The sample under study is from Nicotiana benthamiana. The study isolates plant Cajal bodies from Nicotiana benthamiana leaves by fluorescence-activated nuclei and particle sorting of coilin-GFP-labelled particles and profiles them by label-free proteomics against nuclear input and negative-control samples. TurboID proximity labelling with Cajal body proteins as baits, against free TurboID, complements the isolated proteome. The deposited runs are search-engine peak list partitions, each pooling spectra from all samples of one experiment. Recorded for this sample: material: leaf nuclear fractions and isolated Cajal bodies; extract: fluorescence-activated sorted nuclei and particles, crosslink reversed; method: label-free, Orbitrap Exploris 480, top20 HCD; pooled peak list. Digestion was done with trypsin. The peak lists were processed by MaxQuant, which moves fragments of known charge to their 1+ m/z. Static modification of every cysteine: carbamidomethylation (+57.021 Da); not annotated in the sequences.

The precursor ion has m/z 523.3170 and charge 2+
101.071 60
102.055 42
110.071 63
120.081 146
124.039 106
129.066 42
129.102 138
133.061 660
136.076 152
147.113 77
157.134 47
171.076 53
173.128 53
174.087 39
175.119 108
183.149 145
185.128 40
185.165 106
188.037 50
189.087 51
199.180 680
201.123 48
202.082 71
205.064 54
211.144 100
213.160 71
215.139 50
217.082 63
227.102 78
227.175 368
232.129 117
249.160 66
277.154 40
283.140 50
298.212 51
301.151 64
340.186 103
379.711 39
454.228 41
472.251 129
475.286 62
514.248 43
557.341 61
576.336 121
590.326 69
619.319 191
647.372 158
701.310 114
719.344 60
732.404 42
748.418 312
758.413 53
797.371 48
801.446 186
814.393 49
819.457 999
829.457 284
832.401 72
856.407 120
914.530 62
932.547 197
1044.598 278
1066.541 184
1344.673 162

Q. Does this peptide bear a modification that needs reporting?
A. No, none to report.

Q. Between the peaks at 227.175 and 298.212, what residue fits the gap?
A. It works out to 71.037, which fits alanine (A) (residue mass 71.037).

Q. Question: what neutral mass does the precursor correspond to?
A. From (m/z − 1.00728) × 2 we get 1044.619 Da.

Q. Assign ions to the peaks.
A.
mz,ion
147.113,y1 +K
475.286,y4 +SQL
576.336,y5 +T
647.372,y6 +A
748.418,y7 +T
819.457,y8 +A
932.547,y9 +L
227.175,b2 +IL
298.212,b3 +A
129.102,y1-H2O
801.446,y8-H2O
914.530,y9-H2O
199.180,a2
101.071,Imm-Q

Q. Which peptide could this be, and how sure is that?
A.
- ILATATSQLK: 99%

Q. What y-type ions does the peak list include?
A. y1, y4, y5, y6, y7, y8 and y9.

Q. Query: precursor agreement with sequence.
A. The error is +1.5 ppm relative to the theoretical m/z of 523.3162.

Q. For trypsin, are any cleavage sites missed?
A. None.